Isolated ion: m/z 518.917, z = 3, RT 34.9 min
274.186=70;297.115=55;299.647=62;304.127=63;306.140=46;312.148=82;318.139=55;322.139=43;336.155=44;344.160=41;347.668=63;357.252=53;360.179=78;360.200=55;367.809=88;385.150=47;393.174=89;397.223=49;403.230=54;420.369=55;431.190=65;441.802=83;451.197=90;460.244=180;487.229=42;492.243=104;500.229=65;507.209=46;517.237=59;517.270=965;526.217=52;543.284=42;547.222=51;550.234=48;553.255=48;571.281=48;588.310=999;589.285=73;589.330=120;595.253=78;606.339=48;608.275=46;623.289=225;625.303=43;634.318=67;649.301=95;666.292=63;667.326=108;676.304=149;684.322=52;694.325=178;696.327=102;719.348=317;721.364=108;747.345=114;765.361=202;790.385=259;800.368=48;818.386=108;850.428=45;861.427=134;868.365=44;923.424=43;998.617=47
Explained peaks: 274.186 y2+ | 403.230 y3+ | 460.244 y4+ | 517.270 y5+ | 588.310 y6+ | 719.348 y7+ | 360.179 y7++ | 790.385 y8+ | 861.427 y9+ | 623.289 b6+ | 694.325 b7+ | 765.361 b8+ | 571.281 y6-NH3+ | 543.284 y12-NH3++ | 676.304 b7-H2O+ | 747.345 b8-H2O+ | 818.386 b9-H2O+ | 304.127 int GTY-H2O | 322.139 int GTY | 336.155 int TYA | 393.174 int GTYA
What it could be:
1. MGTYAVAAAMAGGEVR (very high, 99%)
Elemental formula: C65H107N19O21S2; Monoisotopic mass: 1553.7330 Da; Share of listed intensity explained: 61%; Cleavages seen: 9 of 15; Peptide ends: one end was not made by the enzyme; Order not shown by the fragments: M1-V6, V15-R16

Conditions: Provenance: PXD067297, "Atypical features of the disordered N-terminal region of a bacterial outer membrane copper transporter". The sample was prepared from Caulobacter vibrioides NA1000. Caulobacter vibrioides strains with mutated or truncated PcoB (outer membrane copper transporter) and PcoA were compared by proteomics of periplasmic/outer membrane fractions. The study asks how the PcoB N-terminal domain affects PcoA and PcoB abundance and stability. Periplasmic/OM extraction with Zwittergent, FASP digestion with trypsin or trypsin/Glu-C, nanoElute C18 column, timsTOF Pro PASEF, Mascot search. Sample conditions: strain: NA1000; medium: PYE. Enzyme used for proteolysis: trypsin. The spectra were recorded on timsTOF Pro.